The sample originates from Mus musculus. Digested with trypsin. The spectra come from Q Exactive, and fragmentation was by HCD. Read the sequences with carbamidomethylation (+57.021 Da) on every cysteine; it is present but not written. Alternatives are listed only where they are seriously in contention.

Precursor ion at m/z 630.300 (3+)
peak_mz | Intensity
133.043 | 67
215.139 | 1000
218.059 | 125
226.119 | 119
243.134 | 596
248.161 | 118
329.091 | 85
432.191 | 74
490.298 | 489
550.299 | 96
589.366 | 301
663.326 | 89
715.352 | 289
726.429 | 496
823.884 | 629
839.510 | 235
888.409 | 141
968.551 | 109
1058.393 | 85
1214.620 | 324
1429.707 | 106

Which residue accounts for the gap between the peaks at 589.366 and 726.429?
Difference 137.063, in line with histidine (H) (residue mass 137.059).

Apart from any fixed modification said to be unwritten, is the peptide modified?
Yes (a diglycine remnant of ubiquitin on K13).

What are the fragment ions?
248.161 [y2+ +TK] | 490.298 [y3+ +K[GG]] | 589.366 [y4+ +V] | 726.429 [y5+ +H] | 839.510 [y6+ +I] | 968.551 [y7+ +E] | 550.299 [y8++ +M] | 1214.620 [y9+ +D] | 1429.707 [y11+ +SQ] | 715.352 [y11++] | 823.884 [y13++ +GC] | 888.409 [y14++ +E] | 243.134 [b2+ +IE] | 663.326 [y10-NH3++] | 215.139 [a2+] | 218.059 [int GC] | 133.043 [imm(C(cam))]

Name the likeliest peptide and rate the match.
* IEGCSQDMEIHVK[GG]TK | very high, 99%

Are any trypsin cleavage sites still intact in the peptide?
Zero missed sites.

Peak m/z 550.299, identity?
Peak m/z 550.299 -> y8++: the last 8 residues (MEIHVKTK), charge 2+.

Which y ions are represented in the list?
y2, y3, y4, y5, y6, y7, y8, y9, y11, y13 and y14.

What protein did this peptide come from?
Zinc finger-containing ubiquitin peptidase 1 (Zup1, Q3T9Z9), residues 161 to 175.